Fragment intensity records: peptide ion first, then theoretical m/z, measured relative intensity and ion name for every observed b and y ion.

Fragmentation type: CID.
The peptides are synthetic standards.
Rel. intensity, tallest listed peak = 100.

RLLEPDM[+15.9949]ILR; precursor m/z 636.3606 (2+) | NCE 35
[512.319,50] "b4"
[548.323,50] "y4"
[549.305,12] "b9 2+"
[724.399,100] "b6"
[760.402,38] "y6"
[1097.602,12] "b9"

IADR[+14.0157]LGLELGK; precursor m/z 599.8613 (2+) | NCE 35
[185.128,1] "b2"
[204.134,18] "y2"
[300.155,3] "b3"
[317.218,38] "y3"
[377.235,1] "b7 2+"
[441.756,11] "b8 2+"
[446.261,11] "y4"
[450.287,48] "y8 2+"
[470.272,8] "b4"
[498.298,7] "b9 2+"
[507.801,8] "y9 2+"
[526.809,4] "b10 2+"
[543.319,22] "y10 2+"
[559.345,5] "y5"
[583.356,20] "b5"
[616.366,8] "y6"
[640.378,5] "b6"
[729.451,8] "y7"
[753.462,21] "b7"
[882.504,100] "b8"
[899.567,2] "y8"
[995.588,61] "b9"
[1014.594,4] "y9"
[1052.610,44] "b10"
[1085.631,1] "y10"

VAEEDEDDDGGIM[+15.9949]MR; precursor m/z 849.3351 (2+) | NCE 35
[300.155,3] "b3"
[306.159,7] "y2"
[429.198,5] "b4"
[453.195,38] "y3"
[455.691,11] "y8 2+"
[544.225,7] "b5"
[566.279,9] "y4"
[623.300,11] "y5"
[635.240,1] "y11 2+"
[673.268,100] "b6"
[680.322,35] "y6"
[699.761,5] "y12 2+"
[764.282,23] "y13 2+"
[788.294,11] "b7"
[795.349,25] "y7"
[799.801,6] "y14 2+"
[903.321,11] "b8"
[910.376,25] "y8"
[1018.348,16] "b9"
[1025.403,34] "y9"
[1075.370,6] "b10"
[1132.391,4] "b11"
[1154.445,19] "y10"
[1245.475,19] "b12"
[1269.472,29] "y11"
[1392.511,6] "b13"
[1398.515,12] "y12"
[1523.551,3] "b14"
[1527.557,3] "y13"

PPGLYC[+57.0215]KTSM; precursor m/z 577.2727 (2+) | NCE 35
[195.113,3] "b2"
[237.090,13] "y2"
[252.134,3] "b3"
[313.635,9] "y5 2+"
[338.138,7] "y3"
[365.218,11] "b4"
[395.167,4] "y6 2+"
[408.707,5] "b7 2+"
[451.709,4] "y7 2+"
[459.231,30] "b8 2+"
[466.233,12] "y4"
[480.220,8] "y8 2+"
[502.747,39] "b9 2+"
[528.282,100] "b5"
[626.264,9] "y5"
[688.312,17] "b6"
[789.327,14] "y6"
[816.407,70] "b7"
[902.411,3] "y7"
[917.455,9] "b8"
[959.432,9] "y8"
[1004.487,3] "b9"
[1056.485,14] "y9"

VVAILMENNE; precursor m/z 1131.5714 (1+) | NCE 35
[376.146,3] "y3"
[383.265,4] "b4"
[496.349,13] "b5"
[505.189,3] "y4"
[627.390,41] "b6"
[636.229,29] "y5"
[749.313,41] "y6"
[756.432,63] "b7"
[862.398,29] "y7"
[870.475,59] "b8"
[933.435,34] "y8"
[984.518,100] "b9"
[1032.503,2] "y9"

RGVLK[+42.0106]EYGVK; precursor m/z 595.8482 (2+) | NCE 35
[246.181,6] "y2"
[298.698,3] "b5 2+"
[303.203,12] "y3"
[313.198,3] "b3"
[363.219,3] "b6 2+"
[426.282,14] "b4"
[444.751,6] "b7 2+"
[466.266,78] "y4"
[473.261,12] "b8 2+"
[522.795,2] "b9 2+"
[725.430,100] "b6"
[765.414,6] "y6"
[878.498,4] "y7"
[888.494,29] "b7"
[945.515,70] "b8"
[977.567,1] "y8"
[1034.588,10] "y9"
[1044.584,90] "b9"

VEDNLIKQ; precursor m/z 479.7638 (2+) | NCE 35
[147.076,24] "y1"
[229.118,38] "b2"
[275.171,79] "y2"
[344.145,12] "b3"
[388.255,38] "y3"
[430.230,12] "y7 2+"
[458.188,6] "b4"
[501.340,9] "y4"
[571.272,26] "b5"
[615.382,18] "y5"
[684.356,65] "b6"
[730.409,100] "y6"
[812.451,35] "b7"
[859.452,12] "y7"

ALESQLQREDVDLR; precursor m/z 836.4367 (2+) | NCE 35
[288.203,52] "y2"
[403.230,1] "y3"
[502.298,12] "y4"
[617.325,3] "y5"
[679.855,11] "y11 2+"
[746.368,2] "y6"
[926.505,1] "b8"
[1055.548,4] "b9"
[1170.575,30] "b10"
[1269.643,3] "b11"
[1384.670,100] "b12"
[1497.754,3] "b13"

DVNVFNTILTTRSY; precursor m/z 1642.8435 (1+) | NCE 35
[526.262,2] "y4"
[627.310,1] "y5"
[740.394,2] "y6"
[853.478,3] "y7"
[954.525,2] "y8"
[1068.568,2] "y9"
[1215.637,4] "y10"
[1218.636,1] "b11"
[1314.705,5] "y11"
[1374.738,9] "b12"
[1428.748,2] "y12"
[1461.770,7] "b13"
[1527.817,100] "y13"

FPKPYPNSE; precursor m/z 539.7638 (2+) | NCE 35
[235.092,28] "y2"
[245.128,15] "b2"
[349.135,7] "y3"
[365.700,1] "b6 2+"
[373.223,26] "b3"
[422.721,6] "b7 2+"
[446.188,78] "y4"
[466.237,100] "b8 2+"
[470.276,4] "b4"
[609.251,3] "y5"
[633.340,100] "b5"
[706.304,51] "y6"
[730.392,10] "b6"
[834.399,25] "y7"
[844.435,51] "b7"
[931.452,29] "y8"

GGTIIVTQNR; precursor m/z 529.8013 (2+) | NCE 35
[175.119,32] "y1"
[216.098,9] "b3"
[289.162,31] "y2"
[309.172,15] "y5 2+"
[329.182,24] "b4"
[365.714,5] "y6 2+"
[417.220,45] "y3"
[422.256,15] "y7 2+"
[442.266,46] "b5"
[472.780,72] "y8 2+"
[501.291,66] "y9 2+"
[518.268,95] "y4"
[541.334,28] "b6"
[617.337,100] "y5"
[642.382,27] "b7"
[730.421,88] "y6"
[770.441,20] "b8"
[843.505,9] "y7"
[884.484,12] "b9"
[944.552,1] "y8"

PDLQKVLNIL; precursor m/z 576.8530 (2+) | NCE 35
[213.087,15] "b2"
[245.186,11] "y2"
[326.171,11] "b3"
[341.200,7] "b6 2+"
[359.229,6] "y3"
[397.742,1] "b7 2+"
[454.230,61] "b4"
[470.813,4] "y8 2+"
[472.313,11] "y4"
[511.306,100] "b9 2+"
[582.325,5] "b5"
[681.393,22] "b6"
[699.476,19] "y6"
[794.477,31] "b7"
[827.535,9] "y7"
[908.520,30] "b8"
[940.619,17] "y8"
[1021.604,6] "b9"
[1055.646,6] "y9"